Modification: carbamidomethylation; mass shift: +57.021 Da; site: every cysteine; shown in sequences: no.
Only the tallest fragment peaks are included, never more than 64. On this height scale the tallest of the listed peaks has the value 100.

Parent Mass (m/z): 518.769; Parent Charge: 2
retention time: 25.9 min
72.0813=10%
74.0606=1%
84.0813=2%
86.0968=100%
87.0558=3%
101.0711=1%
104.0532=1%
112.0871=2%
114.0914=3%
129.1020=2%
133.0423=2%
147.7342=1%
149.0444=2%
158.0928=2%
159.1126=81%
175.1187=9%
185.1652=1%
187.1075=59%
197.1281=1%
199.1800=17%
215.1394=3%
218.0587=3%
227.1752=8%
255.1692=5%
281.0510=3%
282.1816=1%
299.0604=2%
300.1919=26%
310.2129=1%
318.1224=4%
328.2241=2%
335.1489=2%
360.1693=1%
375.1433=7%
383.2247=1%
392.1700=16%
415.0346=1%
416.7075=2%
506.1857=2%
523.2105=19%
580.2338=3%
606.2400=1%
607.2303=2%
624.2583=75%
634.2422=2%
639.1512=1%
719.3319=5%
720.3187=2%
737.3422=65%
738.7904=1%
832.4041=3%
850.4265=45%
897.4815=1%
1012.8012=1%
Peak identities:
ion	m/z
y1+	175.1187
y2+	335.1489
y3+	392.1700
y4+	523.2105
y5+	624.2583
y6+	737.3422
y7+	850.4265
b2+	187.1075
b3+	300.1919
y1-NH3+	158.0928
y2-NH3+	318.1224
y3-NH3+	375.1433
y4-NH3+	506.1857
y5-NH3+	607.2303
y6-H2O+	719.3319
y6-NH3+	720.3187
y6-H2O++	360.1693
y7-H2O++	416.7075
b3-H2O+	282.1816
a2+	159.1126
internal-LT-H2O	197.1281
internal-IL-CO	199.1800
internal-LT	215.1394
internal-GC	218.0587
internal-IL	227.1752
internal-ILT-H2O	310.2129
internal-ILT	328.2241
immonium V	72.0813
immonium T	74.0606
immonium L/I	86.0968
immonium M	104.0532
immonium R-NH3	112.0871
immonium C(cam)	133.0423
ID: SVILTMGCR
Probability correct: 99%
Theoretical neutral mass: 1035.5205 Da
Intensity explained: 93%
Bond coverage: 7 of 8
Source protein: Pyridine nucleotide-disulfide oxidoreductase (HMP0721_2297, E6MJW2)
Location: 112-120
Neutral mass: 1035.523 Da
Order taken from the database: S1-V2

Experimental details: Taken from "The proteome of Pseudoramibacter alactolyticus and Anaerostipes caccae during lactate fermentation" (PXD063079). Species listed for the study: Anaerostipes caccae and Pseudoramibacter alactolyticus. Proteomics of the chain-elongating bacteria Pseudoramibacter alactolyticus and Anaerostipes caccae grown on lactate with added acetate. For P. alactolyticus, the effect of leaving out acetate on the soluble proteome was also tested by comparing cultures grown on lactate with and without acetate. Recorded for this sample: material: cells; time: mid-exponential phase. Digestion enzyme: trypsin. Instrument: Q Exactive; fragmentation: HCD.